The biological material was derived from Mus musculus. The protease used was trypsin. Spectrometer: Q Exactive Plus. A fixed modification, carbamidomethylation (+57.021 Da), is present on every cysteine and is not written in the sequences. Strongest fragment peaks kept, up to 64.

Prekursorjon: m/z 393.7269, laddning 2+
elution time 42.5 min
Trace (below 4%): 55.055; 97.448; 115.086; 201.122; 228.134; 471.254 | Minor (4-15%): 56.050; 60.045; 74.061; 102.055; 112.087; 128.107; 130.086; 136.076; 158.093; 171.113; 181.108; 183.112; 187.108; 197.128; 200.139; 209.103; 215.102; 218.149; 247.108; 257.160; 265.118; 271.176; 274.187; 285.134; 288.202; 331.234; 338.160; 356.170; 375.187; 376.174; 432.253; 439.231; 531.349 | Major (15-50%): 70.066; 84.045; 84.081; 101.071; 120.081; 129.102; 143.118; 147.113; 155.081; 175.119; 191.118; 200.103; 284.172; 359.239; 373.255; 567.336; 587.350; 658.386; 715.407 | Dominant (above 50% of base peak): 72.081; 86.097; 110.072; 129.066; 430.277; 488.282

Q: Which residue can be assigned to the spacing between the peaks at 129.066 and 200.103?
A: The separation is 71.037, consistent with alanine (A) at residue mass 71.037.

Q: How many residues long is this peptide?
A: Residues: 8.

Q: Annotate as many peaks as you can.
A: imm V = 72.081 | a2 = 101.071 | imm R-NH3 = 112.087 | b2 = 129.066 | y1-NH3 = 158.093 | y1 = 175.119 | b3 = 200.103 | internal GAV = 228.134 | y2-NH3 = 257.160 | y2 = 274.187 | y3 = 373.255 | y4-NH3 = 471.254 | y4 = 488.282 | y5 = 587.350 | y6 = 658.386 | y7 = 715.407

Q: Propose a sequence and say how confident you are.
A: AGAVDVVR
Chance of being right: 99%